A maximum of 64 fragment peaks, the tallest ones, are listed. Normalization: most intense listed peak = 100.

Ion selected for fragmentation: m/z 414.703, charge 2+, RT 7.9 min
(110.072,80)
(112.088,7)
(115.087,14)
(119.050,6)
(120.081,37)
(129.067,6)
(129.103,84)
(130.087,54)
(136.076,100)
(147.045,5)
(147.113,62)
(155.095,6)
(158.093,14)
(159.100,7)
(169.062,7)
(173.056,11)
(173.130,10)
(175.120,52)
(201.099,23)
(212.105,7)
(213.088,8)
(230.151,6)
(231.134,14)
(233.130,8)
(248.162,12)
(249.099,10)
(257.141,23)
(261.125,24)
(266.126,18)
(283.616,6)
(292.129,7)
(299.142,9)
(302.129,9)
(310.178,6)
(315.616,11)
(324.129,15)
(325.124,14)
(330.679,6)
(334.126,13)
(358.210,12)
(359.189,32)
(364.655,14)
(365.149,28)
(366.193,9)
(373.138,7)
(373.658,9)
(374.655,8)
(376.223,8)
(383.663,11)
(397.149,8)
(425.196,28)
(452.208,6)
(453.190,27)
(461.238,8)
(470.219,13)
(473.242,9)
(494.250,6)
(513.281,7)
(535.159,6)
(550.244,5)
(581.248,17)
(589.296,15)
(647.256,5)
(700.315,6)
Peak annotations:
- 110.072: imm(H)
- 120.081: imm(F)
- 129.103: y1-H2O
- 130.087: y1-NH3
- 147.113: y1
- 169.062: b2
- 230.151: y2-H2O
- 231.134: y2-NH3
- 248.162: y2
- 257.141: y4 2+
- 330.679: y5 2+
- 358.210: y3-H2O
- 359.189: y6 2+
- 376.223: y3
- 425.196: a4
- 453.190: b4
- 470.219: int GFHQ
- 513.281: y4
- 581.248: b5
Rank 1: (pyro)-QGFHQTK
How sure: 0.99
Elemental formula: C37H53N11O11; Share of listed intensity explained: 47%; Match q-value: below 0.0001

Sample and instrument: The protease here was trypsin. Fragmentation mode: HCD.